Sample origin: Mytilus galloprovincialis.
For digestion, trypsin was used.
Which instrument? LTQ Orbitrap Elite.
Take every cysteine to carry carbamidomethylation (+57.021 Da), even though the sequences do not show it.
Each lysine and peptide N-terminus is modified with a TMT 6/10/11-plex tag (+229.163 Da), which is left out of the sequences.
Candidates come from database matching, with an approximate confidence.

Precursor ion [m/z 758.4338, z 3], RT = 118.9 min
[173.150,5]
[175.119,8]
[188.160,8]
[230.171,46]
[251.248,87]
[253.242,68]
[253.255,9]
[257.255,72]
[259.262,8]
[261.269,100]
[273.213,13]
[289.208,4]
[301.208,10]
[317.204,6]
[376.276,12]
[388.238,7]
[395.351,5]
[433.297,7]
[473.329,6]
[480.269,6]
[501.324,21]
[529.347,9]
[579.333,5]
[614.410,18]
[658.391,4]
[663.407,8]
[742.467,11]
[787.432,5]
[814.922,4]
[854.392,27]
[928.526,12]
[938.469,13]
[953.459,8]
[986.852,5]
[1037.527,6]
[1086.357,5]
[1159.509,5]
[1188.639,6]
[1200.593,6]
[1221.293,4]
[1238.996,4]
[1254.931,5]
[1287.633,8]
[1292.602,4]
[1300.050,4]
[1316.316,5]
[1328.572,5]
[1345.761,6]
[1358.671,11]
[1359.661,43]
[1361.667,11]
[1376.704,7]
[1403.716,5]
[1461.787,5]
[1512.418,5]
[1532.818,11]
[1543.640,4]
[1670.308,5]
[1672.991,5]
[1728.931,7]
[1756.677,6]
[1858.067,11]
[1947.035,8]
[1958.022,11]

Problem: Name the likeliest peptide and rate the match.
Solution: ASLLQADSKNEELQIR
Certainty: 99%
Alternatives: n/a

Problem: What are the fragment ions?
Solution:
y1+	175.119
tag ion	230.171
a1+	273.213
b1+	301.208
b2+	388.238
a3+	473.329
b3+	501.324
y4+	529.347
b4+	614.410
y5+	658.391
b5+	742.467
y6+	787.432
b7+	928.526
y9+	1345.761